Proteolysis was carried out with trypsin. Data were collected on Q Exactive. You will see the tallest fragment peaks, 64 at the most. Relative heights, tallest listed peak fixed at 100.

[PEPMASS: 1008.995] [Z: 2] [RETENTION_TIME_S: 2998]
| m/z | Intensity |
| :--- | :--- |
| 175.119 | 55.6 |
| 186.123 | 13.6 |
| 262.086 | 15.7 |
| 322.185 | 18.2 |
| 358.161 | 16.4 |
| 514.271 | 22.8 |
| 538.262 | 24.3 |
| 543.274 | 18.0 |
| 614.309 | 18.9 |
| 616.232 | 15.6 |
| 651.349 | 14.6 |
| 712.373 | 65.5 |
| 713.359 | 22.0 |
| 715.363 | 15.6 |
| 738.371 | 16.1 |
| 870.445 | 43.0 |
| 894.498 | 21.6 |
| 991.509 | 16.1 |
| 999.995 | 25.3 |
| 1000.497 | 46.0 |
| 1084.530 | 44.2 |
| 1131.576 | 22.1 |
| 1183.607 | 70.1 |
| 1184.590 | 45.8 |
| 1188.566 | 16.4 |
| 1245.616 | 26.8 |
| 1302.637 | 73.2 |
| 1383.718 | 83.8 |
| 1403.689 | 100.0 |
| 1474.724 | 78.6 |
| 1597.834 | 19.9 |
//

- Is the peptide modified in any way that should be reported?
  No.

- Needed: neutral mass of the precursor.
  The calculation (m/z − 1.00728) × 2 returns 2015.975 Da.

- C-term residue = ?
  R (arginine).

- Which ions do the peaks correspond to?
  y1 +R = 175.119, y2 +F = 322.185, y4 +SE = 538.262, y5 +L = 651.349, y9 = 1131.576, y11 +GG = 1245.616, y12 +G = 1302.637, y13 +T = 1403.689, y14 +A = 1474.724, b2 +GK = 186.123, b5 +EDL = 543.274, b6 +A = 614.309, b7 +T = 715.363, prec-H2O^2 = 999.995, prec-NH3^2 = 1000.497, internal EDL = 358.161

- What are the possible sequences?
  GKEDLATGGGHTLELSEFR - very likely, 90%